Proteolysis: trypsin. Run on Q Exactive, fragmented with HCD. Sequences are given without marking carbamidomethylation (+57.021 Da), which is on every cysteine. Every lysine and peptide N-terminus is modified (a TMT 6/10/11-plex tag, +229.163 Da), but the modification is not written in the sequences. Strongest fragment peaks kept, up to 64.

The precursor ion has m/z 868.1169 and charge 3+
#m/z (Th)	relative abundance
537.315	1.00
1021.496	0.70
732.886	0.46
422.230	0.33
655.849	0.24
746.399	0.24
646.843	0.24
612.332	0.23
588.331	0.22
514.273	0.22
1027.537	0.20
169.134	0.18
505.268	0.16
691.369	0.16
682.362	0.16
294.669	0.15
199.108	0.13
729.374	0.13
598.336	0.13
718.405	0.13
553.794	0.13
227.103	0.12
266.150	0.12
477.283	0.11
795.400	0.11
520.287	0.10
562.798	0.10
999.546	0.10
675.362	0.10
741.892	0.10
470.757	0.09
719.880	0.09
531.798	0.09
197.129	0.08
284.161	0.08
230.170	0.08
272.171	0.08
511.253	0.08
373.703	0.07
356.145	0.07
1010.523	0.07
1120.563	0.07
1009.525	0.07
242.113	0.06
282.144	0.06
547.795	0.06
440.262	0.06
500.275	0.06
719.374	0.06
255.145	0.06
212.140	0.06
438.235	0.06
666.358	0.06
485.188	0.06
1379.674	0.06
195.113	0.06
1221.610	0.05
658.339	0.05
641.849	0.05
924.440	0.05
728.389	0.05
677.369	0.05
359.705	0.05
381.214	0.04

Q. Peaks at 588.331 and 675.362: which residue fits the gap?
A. The gap is 87.031, which matches serine (S), residue mass 87.032.

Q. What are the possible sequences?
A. {"RSDSAPPSPVSATVPEEEPPAPR": "99%"}

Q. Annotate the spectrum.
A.
  169.13 PV-CO internal
  195.11 PP internal
  197.13 PV internal
  199.11 PE-CO internal
  227.10 PE internal
  230.17 cleaved tag
  255.15 y2-NH3
  266.15 APP internal
  272.17 y2
  282.14 PPS internal
  284.16 SPV internal
  294.67 b3++
  356.15 PEE internal
  373.70 b5++
  381.21 PSPV internal
  422.23 b6++
  440.26 y4
  470.76 b7++
  485.19 PEEE internal
  505.27 b8-H2O++
  511.25 y9++
  514.27 b8++
  520.29 y5-NH3
  537.32 y5
  553.79 b9-H2O++
  562.80 b9++
  588.33 b3
  612.33 b10++
  646.84 b11-H2O++
  655.85 b11++
  658.34 b4-NH3
  666.36 y6
  675.36 b4
  682.36 b12-H2O++
  691.37 b12++
  718.41 a5
  728.39 b5-H2O
  729.37 b5-NH3
  732.89 b13-H2O++
  741.89 b13++
  746.40 b5
  795.40 y7
  924.44 y8
  999.55 a8
  1009.53 b8-H2O
  1010.52 b8-H2O iso1
  1021.50 y9
  1027.54 b8
  1120.56 y10
  1221.61 y11
  1379.67 y13

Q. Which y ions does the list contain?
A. y2, y4, y5, y6, y7, y8, y9, y10, y11 and y13.

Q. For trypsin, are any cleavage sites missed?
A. No cut occurred after R1, so the count is 1.

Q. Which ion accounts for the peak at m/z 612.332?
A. The peak at m/z 612.332 belongs to b10++, i.e. the first 10 residues (RSDSAPPSPV), charge 2+.